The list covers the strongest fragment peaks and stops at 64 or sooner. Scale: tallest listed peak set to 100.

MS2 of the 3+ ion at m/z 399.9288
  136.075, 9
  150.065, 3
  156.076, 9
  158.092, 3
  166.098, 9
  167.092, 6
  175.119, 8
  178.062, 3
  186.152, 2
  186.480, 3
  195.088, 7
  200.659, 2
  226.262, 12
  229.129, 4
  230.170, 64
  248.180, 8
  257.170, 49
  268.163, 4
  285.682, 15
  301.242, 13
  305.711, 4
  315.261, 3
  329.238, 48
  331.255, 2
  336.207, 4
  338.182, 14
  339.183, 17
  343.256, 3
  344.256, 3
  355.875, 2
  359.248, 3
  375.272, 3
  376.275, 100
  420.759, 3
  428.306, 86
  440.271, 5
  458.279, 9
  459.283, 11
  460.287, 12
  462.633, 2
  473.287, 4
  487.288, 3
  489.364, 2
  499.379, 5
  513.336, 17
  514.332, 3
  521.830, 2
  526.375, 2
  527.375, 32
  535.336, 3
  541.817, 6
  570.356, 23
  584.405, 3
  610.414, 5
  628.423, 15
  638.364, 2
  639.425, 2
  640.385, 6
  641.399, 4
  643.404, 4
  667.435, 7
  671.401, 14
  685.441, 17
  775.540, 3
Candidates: {"[+229.1629]-VVVTGHK[+229.1629]": "confident, 99%"}
Theoretical neutral mass: 1196.7647 Da
Precursor mass error: -0.1 ppm
Explained intensity: 71%
Cleavages seen: 6 of 6
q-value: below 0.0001
Source protein: TRPM8 channel-associated factor 1 (TCAF1, Q9Y4C2)
Position in protein: 268-274
Precursor neutral mass: 1196.765 Da
Interpreted peaks:
m/z 376.275: y1
m/z 428.306: b2
m/z 230.170: cleaved tag
m/z 257.170: y2++
m/z 329.238: b1
m/z 527.375: b3
m/z 570.356: y3
m/z 685.441: b5
m/z 513.336: y2
m/z 285.682: y3++
m/z 628.423: b4
m/z 671.401: y4
m/z 301.242: a1
m/z 195.088: int(GH)
m/z 667.435: b5-H2O
m/z 167.092: int(GH-CO)
m/z 499.379: a3
m/z 610.414: b4-H2O
m/z 336.207: y4++
m/z 359.248: y1-NH3

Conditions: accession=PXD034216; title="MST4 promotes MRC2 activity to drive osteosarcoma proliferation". Material from Homo sapiens was analysed. Cell pellets lysed in SDT buffer, FASP trypsin digestion, TMT 6-plex labelling, high-pH reverse-phase fractionation, nanoLC C18 separation, Orbitrap data-dependent top10 HCD acquisition in positive mode. Sample details: strain: SaOS-2; material: osteosarcoma cells; tmt mix: MST4 overexpression and empty vector control, three replicates each. Proteins were proteolysed with trypsin. Spectra were recorded on Orbitrap Fusion using HCD fragmentation.